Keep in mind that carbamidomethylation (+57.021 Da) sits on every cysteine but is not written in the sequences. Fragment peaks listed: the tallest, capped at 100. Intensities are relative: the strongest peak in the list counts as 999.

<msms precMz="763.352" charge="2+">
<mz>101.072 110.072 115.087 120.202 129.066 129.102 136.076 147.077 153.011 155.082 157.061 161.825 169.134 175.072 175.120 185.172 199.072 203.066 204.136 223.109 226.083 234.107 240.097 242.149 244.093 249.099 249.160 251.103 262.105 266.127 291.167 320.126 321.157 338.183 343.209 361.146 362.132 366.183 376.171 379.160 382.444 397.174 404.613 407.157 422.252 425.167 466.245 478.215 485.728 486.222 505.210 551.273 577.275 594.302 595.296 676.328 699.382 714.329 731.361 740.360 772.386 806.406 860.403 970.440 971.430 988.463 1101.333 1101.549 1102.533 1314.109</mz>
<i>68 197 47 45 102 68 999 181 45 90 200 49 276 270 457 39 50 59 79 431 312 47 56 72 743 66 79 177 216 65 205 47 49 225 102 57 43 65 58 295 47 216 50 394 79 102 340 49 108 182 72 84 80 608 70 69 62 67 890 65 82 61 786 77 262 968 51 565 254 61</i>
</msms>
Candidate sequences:
* SSSYLQEHQQYR [99%]
Monoisotopic mass: 1524.6957 Da
Bond coverage: 10 of 11
Organism: Neurospora crassa
Order not fixed by the main ion series: none
Peak identities:
101.072 Imm-Q
110.072 Imm-H
136.076 Imm-Y
147.077 a2
157.061 b2-H2O
175.072 b2
175.120 y1
223.109 int. SY-CO
234.107 a3
242.149 int. LQ
244.093 b3-H2O
251.103 int. SY
262.105 b3
266.127 int. HQ
321.157 y2-NH3
338.183 y2
397.174 a4
407.157 b4-H2O
425.167 b4
466.245 y3
485.728 y7-H2O++
486.222 y7-NH3++
551.273 y8++
577.275 y4-NH3
594.302 y4
676.328 y10++
714.329 y5-NH3
731.361 y5
860.403 y6
971.430 y7-NH3
988.463 y7
1101.549 y8

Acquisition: Sampled organism(s): Neurospora crassa. Conditions of this sample: strain: FGSC 2489; genotype: wild type; medium: Vogel's salts, pre-grown on 2% sucrose; treatment: cellobiose; dose: 0.5%; time: 2 minute. Digestion protease: trypsin. Mass spectrometer: Q Exactive.